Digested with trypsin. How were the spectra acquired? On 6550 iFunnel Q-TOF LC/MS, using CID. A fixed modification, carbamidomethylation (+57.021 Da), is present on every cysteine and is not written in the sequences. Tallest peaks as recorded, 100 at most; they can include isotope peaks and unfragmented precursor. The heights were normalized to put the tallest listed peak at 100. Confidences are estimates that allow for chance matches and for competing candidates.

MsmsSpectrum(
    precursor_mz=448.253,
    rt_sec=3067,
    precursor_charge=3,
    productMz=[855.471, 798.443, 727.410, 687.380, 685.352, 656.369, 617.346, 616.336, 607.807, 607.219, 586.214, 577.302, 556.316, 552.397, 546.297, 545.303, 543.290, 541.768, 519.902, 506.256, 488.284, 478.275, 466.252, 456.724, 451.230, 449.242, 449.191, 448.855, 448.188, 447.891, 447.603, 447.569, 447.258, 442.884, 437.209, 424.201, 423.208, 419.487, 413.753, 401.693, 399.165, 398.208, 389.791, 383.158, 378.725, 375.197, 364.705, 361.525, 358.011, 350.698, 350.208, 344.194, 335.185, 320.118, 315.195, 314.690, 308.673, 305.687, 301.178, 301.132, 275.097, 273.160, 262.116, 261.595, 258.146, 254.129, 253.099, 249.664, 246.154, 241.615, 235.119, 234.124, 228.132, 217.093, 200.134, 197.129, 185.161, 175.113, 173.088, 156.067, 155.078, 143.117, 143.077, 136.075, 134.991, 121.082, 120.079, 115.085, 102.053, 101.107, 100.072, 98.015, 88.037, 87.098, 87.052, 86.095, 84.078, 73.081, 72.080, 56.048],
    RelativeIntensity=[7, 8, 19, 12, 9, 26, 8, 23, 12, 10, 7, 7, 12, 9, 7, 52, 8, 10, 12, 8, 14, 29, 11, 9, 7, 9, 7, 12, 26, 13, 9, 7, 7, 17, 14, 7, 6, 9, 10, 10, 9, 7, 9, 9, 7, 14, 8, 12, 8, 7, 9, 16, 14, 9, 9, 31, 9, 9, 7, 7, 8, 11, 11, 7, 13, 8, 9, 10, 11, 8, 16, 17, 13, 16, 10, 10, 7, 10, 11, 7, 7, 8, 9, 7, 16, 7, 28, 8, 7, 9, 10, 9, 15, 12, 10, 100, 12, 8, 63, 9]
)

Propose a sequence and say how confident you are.
* GLRDTIAAGIEAR, probability 0.99

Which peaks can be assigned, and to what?
246.154 = y2+; 375.197 = y3+; 488.284 = y4+; 545.303 = y5+; 273.160 = y5++; 616.336 = y6+; 308.673 = y6++; 687.380 = y7+; 344.194 = y7++; 543.290 = b5+; 656.369 = b6+; 727.410 = b7+; 798.443 = b8+; 855.471 = b9+; 335.185 = y7-H2O++; 143.117 = a2+; 86.095 = imm(L/I); 87.098 = imm(L/I) M+1

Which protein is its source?
alanine transaminase (L484_017993, W9RA79, Morus notabilis), residues 175 to 187.

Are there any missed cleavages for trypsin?
The chain stayed uncut after R3, which makes 1.

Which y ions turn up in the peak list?
y2, y3, y4, y5, y6 and y7.